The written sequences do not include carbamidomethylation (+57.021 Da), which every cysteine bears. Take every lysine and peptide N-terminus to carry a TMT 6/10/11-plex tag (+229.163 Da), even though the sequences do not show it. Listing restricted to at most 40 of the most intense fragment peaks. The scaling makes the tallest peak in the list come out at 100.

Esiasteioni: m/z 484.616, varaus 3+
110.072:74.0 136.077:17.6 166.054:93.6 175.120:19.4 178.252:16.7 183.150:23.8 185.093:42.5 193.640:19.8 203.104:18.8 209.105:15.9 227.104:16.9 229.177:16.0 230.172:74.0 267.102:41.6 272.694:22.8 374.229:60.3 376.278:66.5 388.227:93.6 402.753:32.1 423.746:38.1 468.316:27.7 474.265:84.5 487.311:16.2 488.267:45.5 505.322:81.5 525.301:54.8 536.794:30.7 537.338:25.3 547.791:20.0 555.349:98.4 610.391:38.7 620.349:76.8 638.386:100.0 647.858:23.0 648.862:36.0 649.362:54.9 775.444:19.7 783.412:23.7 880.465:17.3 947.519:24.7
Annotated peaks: {"136.077": "Imm-Y", "193.640": "b1++", "230.172": "cleaved tag", "376.278": "y1", "468.316": "b2-NH3", "474.265": "b6++", "487.311": "y2-H2O", "505.322": "y2", "555.349": "b3-NH3", "620.349": "y3", "783.412": "y4", "880.465": "y5", "947.519": "b6"}
Sequences that fit:
- RVSPYDEK, 0.99
Modified residues: only the fixed ones
Molecular formula: C59[13C]8H108N14[15N]2O19
Theoretical neutral mass: 1450.8186 Da
Cleavages seen: 6 of 7
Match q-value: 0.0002
Organism: Desulfitobacterium hafniense
Precursor neutral mass: 1450.826 Da
Order not shown by the fragments: V2-S3

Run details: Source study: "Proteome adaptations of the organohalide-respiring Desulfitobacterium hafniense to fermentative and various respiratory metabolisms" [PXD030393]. Sample origin: Desulfitobacterium hafniense DCB-2. Experimental condition: strain: DCB-2; material: cells; extract: OFF-Gel peptide fraction; fraction: 07. Digestion was done with trypsin. Measured on Orbitrap Fusion Lumos (HCD).